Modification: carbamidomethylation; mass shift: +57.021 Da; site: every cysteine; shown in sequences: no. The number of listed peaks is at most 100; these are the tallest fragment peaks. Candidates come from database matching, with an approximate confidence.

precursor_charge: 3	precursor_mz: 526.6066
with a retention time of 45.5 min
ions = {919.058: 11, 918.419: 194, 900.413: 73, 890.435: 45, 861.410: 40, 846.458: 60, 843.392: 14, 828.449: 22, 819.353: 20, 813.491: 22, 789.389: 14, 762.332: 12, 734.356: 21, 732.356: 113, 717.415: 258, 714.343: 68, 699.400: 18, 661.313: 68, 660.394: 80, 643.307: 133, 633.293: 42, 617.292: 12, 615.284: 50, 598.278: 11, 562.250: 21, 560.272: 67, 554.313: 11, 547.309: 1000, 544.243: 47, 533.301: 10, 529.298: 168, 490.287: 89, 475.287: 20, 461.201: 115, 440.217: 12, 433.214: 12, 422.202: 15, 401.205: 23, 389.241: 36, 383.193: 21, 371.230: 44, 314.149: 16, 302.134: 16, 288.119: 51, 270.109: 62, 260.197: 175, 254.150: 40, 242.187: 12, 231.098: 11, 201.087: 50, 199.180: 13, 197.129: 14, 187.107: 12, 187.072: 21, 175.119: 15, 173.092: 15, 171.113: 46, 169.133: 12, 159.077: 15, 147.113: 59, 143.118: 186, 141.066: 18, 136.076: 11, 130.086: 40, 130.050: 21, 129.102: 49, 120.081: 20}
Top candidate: VPSFETAEGIGTELK
Chance of being right: 0.99
PTMs: none; Theoretical neutral mass: 1576.7985 Da; Intensity explained: 86%; Measured neutral mass: 1576.798 Da
Assigned peaks: 120.081 -> immonium F; 129.102 -> y1-H2O; 130.086 -> y1-NH3; 141.066 -> internal GT-H2O; 143.118 -> internal GI-CO; 147.113 -> y1; 159.077 -> internal GT; 169.133 -> a2; 171.113 -> internal GI; 173.092 -> internal TA; 187.072 -> internal EG; 197.129 -> b2; 201.087 -> internal AE; 231.098 -> internal ET; 242.187 -> y2-H2O; 260.197 -> y2; 270.109 -> internal GTE-H2O; 288.119 -> internal GTE; 302.134 -> internal ETA; 371.230 -> y3-H2O; 389.241 -> y3; 401.205 -> internal IGTE; 461.201 -> internal PSFE; 490.287 -> y4; 529.298 -> y5-H2O; 547.309 -> y5; 560.272 -> b5; 562.250 -> internal PSFET; 643.307 -> b6-H2O; 660.394 -> y6; 661.313 -> b6; 699.400 -> y7-H2O; 714.343 -> b7-H2O; 717.415 -> y7; 732.356 -> b7; 828.449 -> y8-H2O; 843.392 -> b8-H2O; 846.458 -> y8; 900.413 -> b9-H2O; 918.419 -> b9

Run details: Taxonomy: Homo sapiens. The digest was prepared with trypsin. Fragmentation technique: HCD.